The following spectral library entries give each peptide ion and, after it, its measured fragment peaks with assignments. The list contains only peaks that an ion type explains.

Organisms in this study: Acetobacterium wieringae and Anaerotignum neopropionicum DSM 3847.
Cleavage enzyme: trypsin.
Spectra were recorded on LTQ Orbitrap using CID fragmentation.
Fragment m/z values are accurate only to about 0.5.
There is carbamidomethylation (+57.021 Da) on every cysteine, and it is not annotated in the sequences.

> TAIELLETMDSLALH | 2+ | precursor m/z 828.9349
1388.6:50% <b13>
1130.2:41% <y10+i>
1129.3:68% <y10>
1016.6:43% <y9>
1002.6:46% <b9>
887.2:29% <y8>
820.1:32% <parent-H2O²⁺>
786.4:65% <y7>
655.4:65% <y6>
641.1:100% <b6>
637.3:44% <y6-H2O>
623.2:44% <b6-H2O>
540.4:45% <y5>
269.1:27% <y2>
How sure: confident, 99%

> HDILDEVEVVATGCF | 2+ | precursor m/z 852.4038
1321.7:26% <b12>
1220.5:28% <b11>
1149.4:100% <b10>
1050.7:32% <b9>
951.4:10% <b8>
843.4:8% <parent-H2O²⁺>
735.4:20% <y7-H2O>
654.3:12% <y6>
555.3:64% <y5>
479.3:7% <b4>
How sure: confident, 99%

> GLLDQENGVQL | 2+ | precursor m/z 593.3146
1055.2:11% <b10+i>
1054.4:57% <b10>
1037.5:22% <b10-NH3>
1036.6:13% <b10-H2O>
926.5:100% <b9>
909.4:48% <b9-NH3>
902.4:23% <y8>
884.4:11% <y8-H2O>
827.3:9% <b8>
787.5:24% <y7>
770.3:36% <b7>
753.5:12% <b7-NH3>
656.2:35% <b6>
584.3:73% <parent-H2O²⁺>
399.3:16% <b4>
260.2:42% <y2>
242.2:23% <y2-H2O>
How sure: confident, 99%

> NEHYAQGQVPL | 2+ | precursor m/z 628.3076
1027.5:100% <b9>
1010.5:2% <b9-NH3>
928.4:11% <b8>
743.5:4% <b6>
619.3:2% <parent-H2O²⁺>
514.2:5% <b9²⁺>
513.4:1% <y5>
328.4:2% <y3>
229.2:21% <y2>
How sure: confident, 99%

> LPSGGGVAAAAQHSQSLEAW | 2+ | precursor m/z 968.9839
1639.6:11% <y17>
1533.7:8% <b17+i>
1532.5:21% <b17>
1525.5:11% <y15>
1514.6:8% <b17-H2O>
1419.8:11% <b16>
1369.7:12% <y13>
1332.6:41% <b15>
1314.5:8% <b15-H2O>
1298.4:17% <y12>
1227.4:23% <y11>
1156.4:24% <y10>
1117.5:12% <b13>
1068.4:16% <y9-NH3>
960.1:12% <parent-H2O²⁺>
957.5:25% <y8>
912.3:11% <y19²⁺>
903.5:8% <y19-H2O²⁺>
867.0:100% <b19²⁺>
831.4:96% <b18²⁺>
781.5:15% <b10>
692.3:9% <b9-H2O>
550.4:9% <b7-H2O or b13-H2O²⁺>
338.2:7% <b4-NH3>
How sure: confident, 99%